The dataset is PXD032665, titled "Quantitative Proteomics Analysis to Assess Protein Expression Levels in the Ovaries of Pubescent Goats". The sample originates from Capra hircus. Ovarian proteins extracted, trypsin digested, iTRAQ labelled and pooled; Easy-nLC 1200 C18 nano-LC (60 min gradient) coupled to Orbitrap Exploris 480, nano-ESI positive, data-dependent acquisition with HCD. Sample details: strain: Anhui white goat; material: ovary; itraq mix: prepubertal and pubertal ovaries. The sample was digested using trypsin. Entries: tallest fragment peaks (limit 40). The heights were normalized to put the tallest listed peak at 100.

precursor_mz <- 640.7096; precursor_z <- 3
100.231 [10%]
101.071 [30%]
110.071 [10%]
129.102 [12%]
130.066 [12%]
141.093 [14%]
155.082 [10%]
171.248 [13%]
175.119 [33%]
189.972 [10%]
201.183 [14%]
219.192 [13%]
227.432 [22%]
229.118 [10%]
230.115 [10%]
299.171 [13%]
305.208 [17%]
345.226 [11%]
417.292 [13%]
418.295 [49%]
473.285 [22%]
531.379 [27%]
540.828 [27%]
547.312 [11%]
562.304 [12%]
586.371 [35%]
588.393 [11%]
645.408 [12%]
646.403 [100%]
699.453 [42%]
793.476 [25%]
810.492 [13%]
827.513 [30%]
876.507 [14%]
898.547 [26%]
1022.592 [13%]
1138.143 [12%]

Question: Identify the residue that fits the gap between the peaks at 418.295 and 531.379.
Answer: They sit 113.084 apart, and that matches leucine or isoleucine (L/I) (residue mass 113.084).

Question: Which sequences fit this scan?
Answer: [iTRAQ8plex]-LLDFTQAQILQGLR
Confidence: 0.99

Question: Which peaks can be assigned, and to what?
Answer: [(101.07, "imm Q"), (175.12, "y1+"), (229.12, "int. LD"), (230.12, "int. TQ"), (299.17, "int. LQG"), (345.23, "y3+"), (418.30, "b1+"), (473.29, "y4+"), (531.38, "b2+"), (586.37, "y5+"), (646.40, "b3+"), (699.45, "y6+"), (793.48, "b4+"), (810.49, "y7-NH3+"), (827.51, "y7+"), (876.51, "b5-H2O+"), (898.55, "y8+"), (1022.59, "b6+")]

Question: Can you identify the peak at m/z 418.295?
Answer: The peak at m/z 418.295 comes from b1+, that is, the first residue (L), charge 1+.

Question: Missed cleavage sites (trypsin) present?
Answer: None were missed.